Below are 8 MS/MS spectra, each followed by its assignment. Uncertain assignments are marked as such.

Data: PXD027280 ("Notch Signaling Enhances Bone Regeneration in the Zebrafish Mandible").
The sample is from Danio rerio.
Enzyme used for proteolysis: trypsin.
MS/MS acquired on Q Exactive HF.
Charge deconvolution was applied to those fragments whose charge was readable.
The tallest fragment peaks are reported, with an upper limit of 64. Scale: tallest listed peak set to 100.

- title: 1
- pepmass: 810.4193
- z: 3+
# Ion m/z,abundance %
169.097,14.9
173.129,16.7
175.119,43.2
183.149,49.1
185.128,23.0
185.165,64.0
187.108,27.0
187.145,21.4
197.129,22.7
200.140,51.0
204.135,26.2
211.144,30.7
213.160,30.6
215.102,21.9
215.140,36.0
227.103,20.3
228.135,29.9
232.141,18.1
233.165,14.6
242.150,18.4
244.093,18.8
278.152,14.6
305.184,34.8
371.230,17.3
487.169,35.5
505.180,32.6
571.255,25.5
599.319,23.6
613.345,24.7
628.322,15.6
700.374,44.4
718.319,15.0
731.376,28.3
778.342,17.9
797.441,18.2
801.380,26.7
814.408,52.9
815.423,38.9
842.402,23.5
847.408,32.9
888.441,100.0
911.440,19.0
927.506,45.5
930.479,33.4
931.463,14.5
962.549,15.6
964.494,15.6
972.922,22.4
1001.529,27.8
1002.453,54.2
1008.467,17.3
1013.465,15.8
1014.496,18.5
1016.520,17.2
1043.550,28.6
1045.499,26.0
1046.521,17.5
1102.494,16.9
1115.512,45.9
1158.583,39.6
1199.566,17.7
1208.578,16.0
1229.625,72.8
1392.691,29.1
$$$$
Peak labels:
ion	m/z
y1	175.119
a2	187.145
b2-H2O	197.129
b2	215.140
y6	613.345
y7	700.374
y8	814.408
y9	927.506
b12	1158.583
ID: TLSALSDAGQDVMVLLNSPAAAQR at M+1
Conf.: 0.85
Close rivals: nothing close
Calculated mass: 2427.2428 Da; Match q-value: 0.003; Measured neutral mass: 2428.236 Da (M+1 peak)

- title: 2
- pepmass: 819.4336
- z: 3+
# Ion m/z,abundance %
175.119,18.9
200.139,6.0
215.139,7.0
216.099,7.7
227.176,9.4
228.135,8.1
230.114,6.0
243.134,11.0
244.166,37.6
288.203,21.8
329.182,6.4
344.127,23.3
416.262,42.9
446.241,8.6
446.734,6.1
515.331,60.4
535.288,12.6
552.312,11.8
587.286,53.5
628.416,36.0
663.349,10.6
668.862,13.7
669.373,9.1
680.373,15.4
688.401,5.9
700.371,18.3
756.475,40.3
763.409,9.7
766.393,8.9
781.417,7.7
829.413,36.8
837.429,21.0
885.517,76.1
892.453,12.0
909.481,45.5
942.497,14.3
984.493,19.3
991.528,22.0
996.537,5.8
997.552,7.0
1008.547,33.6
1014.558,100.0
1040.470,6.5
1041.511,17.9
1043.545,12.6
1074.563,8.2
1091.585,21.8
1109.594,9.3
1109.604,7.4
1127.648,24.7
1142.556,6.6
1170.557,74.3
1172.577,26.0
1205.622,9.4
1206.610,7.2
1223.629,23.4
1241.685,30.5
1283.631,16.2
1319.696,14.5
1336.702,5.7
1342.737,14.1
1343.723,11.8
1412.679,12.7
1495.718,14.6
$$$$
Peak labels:
ion	m/z
y1	175.119
y2	288.203
y4	515.331
y7	885.517
b11	1206.610
b12	1319.696
ID: IPN[Deamidated]LPDGIFTHLDHLQELNLR
Conf.: 0.25
Close rivals: TFQALRIFVNDELNELHAGLR, 0.05
Measured neutral mass: 2455.279 Da

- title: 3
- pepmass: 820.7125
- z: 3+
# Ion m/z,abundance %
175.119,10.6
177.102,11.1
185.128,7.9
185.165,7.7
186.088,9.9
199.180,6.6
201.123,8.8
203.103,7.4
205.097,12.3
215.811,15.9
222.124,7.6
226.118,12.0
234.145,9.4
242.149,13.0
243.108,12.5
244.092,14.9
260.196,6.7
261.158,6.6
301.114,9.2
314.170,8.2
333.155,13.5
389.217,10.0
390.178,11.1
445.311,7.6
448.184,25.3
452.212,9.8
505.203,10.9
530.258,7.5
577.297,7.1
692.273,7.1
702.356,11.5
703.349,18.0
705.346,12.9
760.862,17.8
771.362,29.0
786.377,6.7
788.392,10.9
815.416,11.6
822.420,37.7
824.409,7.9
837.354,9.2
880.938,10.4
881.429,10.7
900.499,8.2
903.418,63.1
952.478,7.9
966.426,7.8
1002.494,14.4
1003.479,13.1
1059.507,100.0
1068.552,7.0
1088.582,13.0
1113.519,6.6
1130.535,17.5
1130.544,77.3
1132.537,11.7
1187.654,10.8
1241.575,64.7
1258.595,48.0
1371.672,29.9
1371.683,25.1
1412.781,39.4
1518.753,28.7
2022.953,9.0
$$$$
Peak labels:
ion	m/z
a2	177.102
b2	205.097
y2	234.145
b3	333.155
b4	448.184
y5	577.297
b6-NH3	692.273
y7	705.346
b7	837.354
ID: FGQDFNQFLQAGVDM[Carbamidomethyl]AGQSQSK
Conf.: 0.35
Close rivals: nothing close
Measured neutral mass: 2459.116 Da

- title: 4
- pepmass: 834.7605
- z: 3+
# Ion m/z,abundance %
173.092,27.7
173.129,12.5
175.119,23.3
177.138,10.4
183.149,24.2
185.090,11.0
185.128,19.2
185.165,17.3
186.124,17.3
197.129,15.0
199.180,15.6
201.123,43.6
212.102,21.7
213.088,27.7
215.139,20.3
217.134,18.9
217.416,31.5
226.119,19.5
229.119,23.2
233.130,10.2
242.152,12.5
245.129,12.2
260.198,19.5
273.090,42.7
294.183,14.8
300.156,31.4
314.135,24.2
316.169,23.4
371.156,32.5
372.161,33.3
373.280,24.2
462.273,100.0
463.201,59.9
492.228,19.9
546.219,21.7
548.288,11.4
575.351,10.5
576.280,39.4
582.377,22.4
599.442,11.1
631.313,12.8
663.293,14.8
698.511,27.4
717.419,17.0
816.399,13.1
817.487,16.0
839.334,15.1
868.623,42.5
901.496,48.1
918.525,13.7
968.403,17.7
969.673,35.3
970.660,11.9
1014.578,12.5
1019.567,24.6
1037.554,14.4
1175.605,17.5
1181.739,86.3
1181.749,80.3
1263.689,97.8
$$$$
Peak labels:
ion	m/z
b2	173.092
y2	294.183
y4	462.273
int(PAFM[Oxidation])	463.201
b5-H2O	546.219
y5	575.351
int(PAFM[Oxidation]L)	576.280
b6	663.293
y7	817.487
y8-NH3	901.496
y8	918.525
y9	1019.567
y11	1263.689
ID: TAEFDVPAFM[Oxidation]LPFTTLEIPAFK at M+1
Conf.: 0.80
Close rivals: TAEFDVP[Oxidation]AFMLPFTTLEIPAFK at M+1, 0.10
Measured neutral mass: 2501.260 Da (M+1 peak)

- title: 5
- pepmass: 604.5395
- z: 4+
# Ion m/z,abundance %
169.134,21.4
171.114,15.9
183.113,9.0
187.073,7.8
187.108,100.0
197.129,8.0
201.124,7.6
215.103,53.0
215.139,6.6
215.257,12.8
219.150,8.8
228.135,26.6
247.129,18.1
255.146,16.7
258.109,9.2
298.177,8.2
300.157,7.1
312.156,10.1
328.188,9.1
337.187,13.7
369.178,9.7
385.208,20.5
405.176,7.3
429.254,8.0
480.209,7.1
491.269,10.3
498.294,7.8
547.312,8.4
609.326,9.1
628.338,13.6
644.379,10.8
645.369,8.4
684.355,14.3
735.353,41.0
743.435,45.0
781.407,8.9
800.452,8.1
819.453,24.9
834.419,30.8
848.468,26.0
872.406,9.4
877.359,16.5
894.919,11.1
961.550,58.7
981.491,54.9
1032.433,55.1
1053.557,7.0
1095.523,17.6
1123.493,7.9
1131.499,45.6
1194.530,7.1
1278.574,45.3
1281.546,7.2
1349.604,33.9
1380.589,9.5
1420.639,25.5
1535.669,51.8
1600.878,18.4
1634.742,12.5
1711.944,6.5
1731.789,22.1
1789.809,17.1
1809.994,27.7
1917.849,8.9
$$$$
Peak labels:
ion	m/z
int(PV-CO)	169.134
int(LG)	171.114
int(EG)	187.073
a2	187.108
int(PV)	197.129
b2	215.103
y2	255.146
int(DAA)	258.109
int(GIE)	300.157
int(PVD)	312.156
b3	328.188
int(GPVD)	369.178
b4	385.208
int(DAAF)	405.176
y4	491.269
b5	498.294
b6-H2O	609.326
y5	628.338
b7	684.355
b8	781.407
y7	872.406
y16^2	894.919
y8	1032.433
y9	1131.499
y10	1278.574
y11	1349.604
y12	1420.639
y13	1535.669
y14	1634.742
y15	1731.789
y17	1917.849
ID: DVLGIEGPVDAAFVC[Carbamidomethyl]EDHHVVH
Conf.: 0.99
Close rivals: nothing close
Calculated mass: 2414.1325 Da; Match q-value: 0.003; Measured neutral mass: 2414.129 Da

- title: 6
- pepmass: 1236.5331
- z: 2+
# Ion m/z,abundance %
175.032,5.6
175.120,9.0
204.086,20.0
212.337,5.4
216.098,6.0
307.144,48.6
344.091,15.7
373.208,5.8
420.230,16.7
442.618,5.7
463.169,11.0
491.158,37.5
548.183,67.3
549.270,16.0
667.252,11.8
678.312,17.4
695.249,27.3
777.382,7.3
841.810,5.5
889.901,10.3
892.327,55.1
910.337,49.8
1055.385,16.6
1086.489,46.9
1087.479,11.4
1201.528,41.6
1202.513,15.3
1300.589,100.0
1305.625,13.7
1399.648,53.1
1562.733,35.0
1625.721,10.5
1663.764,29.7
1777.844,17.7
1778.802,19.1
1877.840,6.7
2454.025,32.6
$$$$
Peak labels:
ion	m/z
int(NT)	216.098
y2	307.144
b3	344.091
y3	420.230
b4	491.158
b5	548.183
y4	549.270
a6	667.252
y5	678.312
b6	695.249
y6	777.382
b8-H2O	892.327
b8	910.337
b9-H2O	1055.385
y9	1086.489
y10	1201.528
y11	1300.589
y12	1399.648
y13	1562.733
y14	1663.764
ID: C[Pyro-carbamidomethyl]EAFGFNTYVVDGHDVEELC[Carbamidomethyl]K
Conf.: 0.70
Close rivals: nothing close
Measured neutral mass: 2471.052 Da

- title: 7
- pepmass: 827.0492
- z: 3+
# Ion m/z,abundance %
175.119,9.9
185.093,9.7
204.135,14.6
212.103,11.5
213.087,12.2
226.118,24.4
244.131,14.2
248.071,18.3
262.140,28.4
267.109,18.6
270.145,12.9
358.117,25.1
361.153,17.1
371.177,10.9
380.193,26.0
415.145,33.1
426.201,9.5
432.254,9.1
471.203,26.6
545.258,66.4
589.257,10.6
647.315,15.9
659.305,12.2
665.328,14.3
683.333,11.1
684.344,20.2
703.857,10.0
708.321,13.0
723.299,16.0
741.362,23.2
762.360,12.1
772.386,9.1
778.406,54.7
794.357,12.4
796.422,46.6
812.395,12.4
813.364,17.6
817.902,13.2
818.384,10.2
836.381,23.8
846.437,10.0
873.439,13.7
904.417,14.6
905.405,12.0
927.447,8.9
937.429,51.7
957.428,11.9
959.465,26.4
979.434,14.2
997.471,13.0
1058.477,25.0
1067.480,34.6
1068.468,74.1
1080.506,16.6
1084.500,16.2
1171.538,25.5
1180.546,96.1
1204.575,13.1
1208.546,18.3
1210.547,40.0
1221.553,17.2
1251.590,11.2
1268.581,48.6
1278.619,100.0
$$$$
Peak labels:
ion	m/z
int(PDSD)	415.145
b6-H2O	665.328
b6	683.333
y6	723.299
b14-H2O^2	762.360
y7-CH4SO	772.386
b7-H2O	778.406
b7	796.422
y7-H2O	818.384
y7	836.381
y8	937.429
y9-NH3	1067.480
y9	1084.500
y10	1171.538
b11	1210.547
y11	1268.581
ID: LTHETTLPDSDPSFTLEDM[Oxidation]GQK at M+1
Conf.: 0.90
Close rivals: nothing close
Calculated mass: 2477.1268 Da; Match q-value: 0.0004; Measured neutral mass: 2478.126 Da (M+1 peak)

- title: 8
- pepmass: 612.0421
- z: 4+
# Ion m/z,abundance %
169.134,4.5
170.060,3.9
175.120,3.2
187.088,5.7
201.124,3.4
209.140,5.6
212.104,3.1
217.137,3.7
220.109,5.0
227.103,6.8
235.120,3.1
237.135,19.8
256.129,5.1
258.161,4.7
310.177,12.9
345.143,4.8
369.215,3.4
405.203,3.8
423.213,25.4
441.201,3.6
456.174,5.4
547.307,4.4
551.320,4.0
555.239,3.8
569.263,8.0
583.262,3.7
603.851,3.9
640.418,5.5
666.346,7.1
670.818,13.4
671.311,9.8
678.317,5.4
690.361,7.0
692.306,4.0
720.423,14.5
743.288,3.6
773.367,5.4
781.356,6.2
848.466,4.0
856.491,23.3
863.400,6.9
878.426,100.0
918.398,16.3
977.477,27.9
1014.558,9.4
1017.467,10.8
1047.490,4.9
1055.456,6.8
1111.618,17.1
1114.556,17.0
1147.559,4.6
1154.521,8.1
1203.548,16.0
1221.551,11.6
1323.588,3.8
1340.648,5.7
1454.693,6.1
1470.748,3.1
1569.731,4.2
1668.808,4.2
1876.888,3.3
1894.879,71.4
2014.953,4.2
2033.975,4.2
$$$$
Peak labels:
ion	m/z
int(VH-CO)	209.140
int(NP)	212.104
int(PE)	227.103
int(HP)	235.120
int(VH)	237.135
y2	310.177
int(WVH)	423.213
int(PEVD)	441.201
int(DNPE)	456.174
y4	551.320
int(PEVDN)	555.239
y5	666.346
y7	878.426
y9	1114.556
y11	1340.648
y12	1454.693
y13	1569.731
y16-H2O	1876.888
y16	1894.879
ID: GAWVHPEVDNPEHVPDDQIYK
Conf.: 0.75
Close rivals: nothing close
Measured neutral mass: 2444.139 Da